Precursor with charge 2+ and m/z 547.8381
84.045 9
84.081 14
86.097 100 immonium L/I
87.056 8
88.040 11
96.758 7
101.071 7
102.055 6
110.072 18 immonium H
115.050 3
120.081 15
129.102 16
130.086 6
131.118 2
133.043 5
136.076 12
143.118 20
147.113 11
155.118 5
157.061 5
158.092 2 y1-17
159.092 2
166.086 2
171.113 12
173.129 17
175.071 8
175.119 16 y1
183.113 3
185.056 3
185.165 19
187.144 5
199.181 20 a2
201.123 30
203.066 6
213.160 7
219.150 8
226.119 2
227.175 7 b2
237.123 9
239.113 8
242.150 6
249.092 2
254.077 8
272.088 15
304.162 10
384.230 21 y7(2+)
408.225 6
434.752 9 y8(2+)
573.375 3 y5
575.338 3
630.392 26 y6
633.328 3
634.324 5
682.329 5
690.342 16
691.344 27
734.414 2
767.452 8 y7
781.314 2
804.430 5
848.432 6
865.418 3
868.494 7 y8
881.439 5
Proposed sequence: LITHGLTALR
P(correct): 99%
Modified residues: none | Elemental formula: C49H87N15O13 | Intensity explained: 35% | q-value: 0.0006 | From protein: Proteasome subunit alpha type (TRIADDRAFT_33023, B3SC20) | Residues: 186-195

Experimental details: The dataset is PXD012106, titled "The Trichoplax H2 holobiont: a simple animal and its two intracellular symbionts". This one is from Trichoplax sp. H2. The sample: material: whole animals. Proteolysis was carried out with trypsin. Fragmentation by HCD; spectra measured on Q Exactive.